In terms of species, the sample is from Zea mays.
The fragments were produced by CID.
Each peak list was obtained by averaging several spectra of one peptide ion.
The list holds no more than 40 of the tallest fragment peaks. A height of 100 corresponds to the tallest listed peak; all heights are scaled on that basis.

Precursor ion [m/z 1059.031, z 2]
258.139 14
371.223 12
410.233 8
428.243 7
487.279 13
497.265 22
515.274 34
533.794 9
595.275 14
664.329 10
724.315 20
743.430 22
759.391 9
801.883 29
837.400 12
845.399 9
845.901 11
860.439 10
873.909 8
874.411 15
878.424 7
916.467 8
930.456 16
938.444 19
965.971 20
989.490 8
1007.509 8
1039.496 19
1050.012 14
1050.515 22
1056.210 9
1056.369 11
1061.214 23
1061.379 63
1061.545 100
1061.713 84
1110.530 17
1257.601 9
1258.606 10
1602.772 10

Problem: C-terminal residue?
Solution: R, arginine.

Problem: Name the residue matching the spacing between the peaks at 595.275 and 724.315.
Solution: The difference is 129.040, which corresponds to glutamate (E), residue mass 129.043.

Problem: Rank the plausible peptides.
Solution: SVALGSPFTFATTLEQEYR
How sure: very strong

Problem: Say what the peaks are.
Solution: y4 595.275, y5 724.315, y6 837.400, y7 938.444, y8 1039.496, y9 1110.530, y10 1257.601, y13 1602.772, y13++ 801.883, y14++ 845.399, y15++ 873.909, y16++ 930.456, y17++ 965.971, b3 258.139, b4 371.223, b5 428.243, b6 515.274, b8 759.391, b9 860.439, b10 1007.509, b5-H2O 410.233, b6-H2O 497.265, b10-H2O 989.490, a6 487.279, prec-H2O++ 1050.012, prec-NH3++ 1050.515, y14++ iso1 845.901, y15++ iso1 874.411, y10 iso1 1258.606

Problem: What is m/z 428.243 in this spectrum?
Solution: The peak at m/z 428.243 is assigned to b5, which represents the first 5 residues (SVALG), charge 1+.

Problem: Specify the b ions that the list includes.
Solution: b3, b4, b5, b6, b8, b9 and b10.

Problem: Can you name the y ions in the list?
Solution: y4, y5, y6, y7, y8, y9, y10, y13, y14, y15, y16 and y17.